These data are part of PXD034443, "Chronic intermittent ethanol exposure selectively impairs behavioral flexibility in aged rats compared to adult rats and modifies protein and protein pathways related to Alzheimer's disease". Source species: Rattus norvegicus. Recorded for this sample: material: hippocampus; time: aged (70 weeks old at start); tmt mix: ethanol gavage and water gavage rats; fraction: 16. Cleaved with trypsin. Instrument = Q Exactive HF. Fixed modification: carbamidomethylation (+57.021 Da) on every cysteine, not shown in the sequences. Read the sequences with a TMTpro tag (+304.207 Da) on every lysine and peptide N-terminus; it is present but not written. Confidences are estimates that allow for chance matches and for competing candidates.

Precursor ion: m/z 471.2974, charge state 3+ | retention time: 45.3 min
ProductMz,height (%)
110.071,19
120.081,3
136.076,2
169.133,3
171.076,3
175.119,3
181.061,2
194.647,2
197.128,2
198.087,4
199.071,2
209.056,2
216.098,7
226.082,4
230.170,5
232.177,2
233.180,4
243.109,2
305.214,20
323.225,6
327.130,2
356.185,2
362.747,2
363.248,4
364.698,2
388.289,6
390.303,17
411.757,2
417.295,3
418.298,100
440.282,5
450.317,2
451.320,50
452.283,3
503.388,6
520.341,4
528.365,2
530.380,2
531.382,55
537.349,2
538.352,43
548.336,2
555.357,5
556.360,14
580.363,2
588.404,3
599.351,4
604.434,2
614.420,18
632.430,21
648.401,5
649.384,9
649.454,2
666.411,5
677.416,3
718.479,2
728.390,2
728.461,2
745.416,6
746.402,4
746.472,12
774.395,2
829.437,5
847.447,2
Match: LITNQSK
Estimated confidence: near certain
Other possibilities: n/a
Formula: C50[13C]14H112N12[15N]4O18; Intensity explained: 71%; Backbone bonds with an ion: 6 of 6; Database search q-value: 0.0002; Measured neutral mass: 1410.870 Da; Order taken from the database: none
Explained peaks:
451.320  y1
538.352  y2
666.411  y3
418.298  b1
531.382  b2
632.430  b3
746.472  b4
520.341  y2-H2O
648.401  y3-H2O
649.384  y3-NH3
614.420  b3-H2O
728.461  b4-H2O
390.303  a1
503.388  a2
604.434  a3
718.479  a4
198.087  internal TN-H2O
216.098  internal TN
243.109  internal NQ
305.214  whole tag